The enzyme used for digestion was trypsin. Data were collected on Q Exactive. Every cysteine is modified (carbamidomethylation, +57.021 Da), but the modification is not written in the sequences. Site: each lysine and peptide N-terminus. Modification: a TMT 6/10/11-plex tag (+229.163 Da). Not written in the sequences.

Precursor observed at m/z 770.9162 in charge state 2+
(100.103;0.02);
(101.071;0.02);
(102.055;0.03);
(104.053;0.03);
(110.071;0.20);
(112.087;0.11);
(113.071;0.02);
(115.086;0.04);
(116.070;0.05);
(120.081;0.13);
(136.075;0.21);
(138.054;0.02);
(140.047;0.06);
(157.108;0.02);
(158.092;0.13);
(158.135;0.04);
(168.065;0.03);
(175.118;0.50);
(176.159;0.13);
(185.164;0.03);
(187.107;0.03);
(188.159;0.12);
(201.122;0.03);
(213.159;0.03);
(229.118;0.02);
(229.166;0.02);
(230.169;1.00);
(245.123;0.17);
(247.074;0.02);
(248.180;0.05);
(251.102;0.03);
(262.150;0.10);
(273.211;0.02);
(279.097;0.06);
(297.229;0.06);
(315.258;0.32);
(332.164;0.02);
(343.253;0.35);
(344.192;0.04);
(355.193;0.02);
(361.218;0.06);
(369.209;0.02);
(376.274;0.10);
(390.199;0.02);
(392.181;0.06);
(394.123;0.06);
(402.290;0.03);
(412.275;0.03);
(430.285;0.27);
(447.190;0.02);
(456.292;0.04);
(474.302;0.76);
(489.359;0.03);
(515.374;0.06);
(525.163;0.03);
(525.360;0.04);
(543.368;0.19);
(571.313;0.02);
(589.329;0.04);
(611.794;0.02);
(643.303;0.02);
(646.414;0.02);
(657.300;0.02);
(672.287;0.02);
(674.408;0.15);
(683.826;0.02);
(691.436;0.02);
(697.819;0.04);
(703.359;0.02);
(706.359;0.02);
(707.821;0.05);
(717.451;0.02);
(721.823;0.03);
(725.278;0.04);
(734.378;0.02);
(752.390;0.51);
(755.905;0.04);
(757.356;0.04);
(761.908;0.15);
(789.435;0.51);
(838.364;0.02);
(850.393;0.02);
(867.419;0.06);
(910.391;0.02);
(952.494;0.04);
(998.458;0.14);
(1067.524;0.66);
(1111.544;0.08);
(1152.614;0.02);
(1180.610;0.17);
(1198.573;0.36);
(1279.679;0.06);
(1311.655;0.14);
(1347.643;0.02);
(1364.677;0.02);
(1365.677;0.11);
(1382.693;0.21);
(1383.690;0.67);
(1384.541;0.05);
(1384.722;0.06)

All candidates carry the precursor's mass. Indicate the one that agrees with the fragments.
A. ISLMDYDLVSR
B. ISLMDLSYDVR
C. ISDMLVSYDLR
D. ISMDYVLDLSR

Answer: A

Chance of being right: 99%
Fragment assignments:
- 104.053: M immonium
- 112.087: R-NH3 immonium
- 136.075: Y immonium
- 157.108: y1-H2O
- 158.092: y1-NH3
- 175.118: y1
- 185.164: int. LV-CO
- 187.107: int. VS
- 201.122: int. SL
- 213.159: int. LV
- 229.118: int. DL
- 230.169: intact tag
- 245.123: y2-NH3
- 247.074: int. MD
- 251.102: int. DY-CO
- 262.150: y2
- 279.097: int. DY
- 315.258: a1
- 332.164: int. SLM
- 343.253: b1
- 344.192: y3-NH3
- 361.218: y3
- 392.181: int. YDL
- 394.123: int. DYD
- 402.290: a2
- 412.275: b2-H2O
- 430.285: b2
- 447.190: int. SLMD
- 456.292: y4-H2O
- 474.302: y4
- 515.374: a3
- 525.163: int. MDYD
- 525.360: b3-H2O
- 543.368: b3
- 571.313: y5-H2O
- 589.329: y5
- 646.414: a4
- 674.408: b4
- 734.378: y6-H2O
- 752.390: y6
- 761.908: precursor-H2O++
- 789.435: b5
- 850.393: y7-NH3
- 867.419: y7
- 952.494: b6
- 998.458: y8
- 1067.524: b7
- 1111.544: y9
- 1152.614: a8
- 1180.610: b8
- 1198.573: y10
- 1279.679: b9